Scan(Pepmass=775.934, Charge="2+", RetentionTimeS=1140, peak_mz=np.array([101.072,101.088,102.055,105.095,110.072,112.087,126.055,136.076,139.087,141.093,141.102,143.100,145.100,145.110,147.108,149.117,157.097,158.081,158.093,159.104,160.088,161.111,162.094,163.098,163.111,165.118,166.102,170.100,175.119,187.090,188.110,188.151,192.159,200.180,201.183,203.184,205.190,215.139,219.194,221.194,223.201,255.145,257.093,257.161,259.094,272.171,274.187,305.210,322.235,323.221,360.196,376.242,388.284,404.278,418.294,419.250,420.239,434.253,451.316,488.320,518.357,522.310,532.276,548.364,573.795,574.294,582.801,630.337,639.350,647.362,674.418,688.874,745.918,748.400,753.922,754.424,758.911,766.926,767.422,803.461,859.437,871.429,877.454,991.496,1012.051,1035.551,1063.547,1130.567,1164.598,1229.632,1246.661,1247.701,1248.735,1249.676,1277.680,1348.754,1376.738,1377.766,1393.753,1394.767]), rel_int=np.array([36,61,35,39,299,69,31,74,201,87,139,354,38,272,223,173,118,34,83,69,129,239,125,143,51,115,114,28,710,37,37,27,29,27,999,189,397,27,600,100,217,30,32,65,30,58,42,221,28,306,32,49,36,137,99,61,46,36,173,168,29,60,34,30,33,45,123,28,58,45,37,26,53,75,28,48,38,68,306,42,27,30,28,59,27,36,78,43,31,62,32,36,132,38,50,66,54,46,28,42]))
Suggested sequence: [iTRAQ8plex]-VRNEMETLVR
Assignment confidence: 99%
Next best: none
Modifications: an iTRAQ 8-plex tag on the N-terminus; Molecular formula: C58[13C]7H115N20[15N]O20S; Share of listed intensity explained: 28%; Bond coverage: 8 of 9; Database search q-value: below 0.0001; Protein's organism: Acanthochromis polyacanthus; Neutral mass: 1549.853 Da; Order not fixed by the main ion series: M5-E6
Matched peaks: 102.055 (imm. E) | 112.087 (imm. R-NH3) | 158.093 (y1-NH3) | 175.119 (y1) | 257.161 (y2-NH3) | 274.187 (y2) | 305.210 (tag ion) | 404.278 (b1) | 488.320 (y4) | 532.276 (b6++) | 573.795 (b7-H2O++) | 574.294 (y9++) | 582.801 (b7++) | 630.337 (b8-H2O++) | 639.350 (b8++) | 674.418 (b3) | 688.874 (b9++) | 748.400 (y6) | 766.926 (prec-H2O++) | 767.422 (prec-NH3++) | 803.461 (b4) | 859.437 (y7-H2O) | 877.454 (y7) | 991.496 (y8) | 1035.551 (a6) | 1063.547 (b6) | 1130.567 (y9-NH3) | 1164.598 (b7) | 1249.676 (a8) | 1277.680 (b8) | 1348.754 (a9) | 1376.738 (b9)

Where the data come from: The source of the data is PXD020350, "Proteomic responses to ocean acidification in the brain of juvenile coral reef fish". Sample organism: Acanthochromis polyacanthus. The study examines how elevated CO2 (short-term, long-term developmental and inter-generational exposure) affects the brain proteome of 5-week-old juvenile spiny damselfish whose parents were either behaviourally sensitive or tolerant to elevated CO2. Pools of three brains per treatment and parental phenotype were labelled with iTRAQ 8-plex, giving two experiments (two family lines) each mixing four CO2 treatments for two parental phenotypes. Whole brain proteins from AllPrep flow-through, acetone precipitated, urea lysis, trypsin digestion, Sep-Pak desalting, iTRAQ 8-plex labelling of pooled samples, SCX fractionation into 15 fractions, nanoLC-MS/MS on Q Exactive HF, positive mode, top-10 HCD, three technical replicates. Sample details: material: whole brain; time: juvenile, 5 weeks old; extract: protein, tryptic peptides, SCX fractionated; mixed channels: control and elevated CO2 (short-term, long-term, inter-generational) for sensitive and tolerant parental phenotypes. Protease: trypsin. Note that the instrument was Q Exactive HF.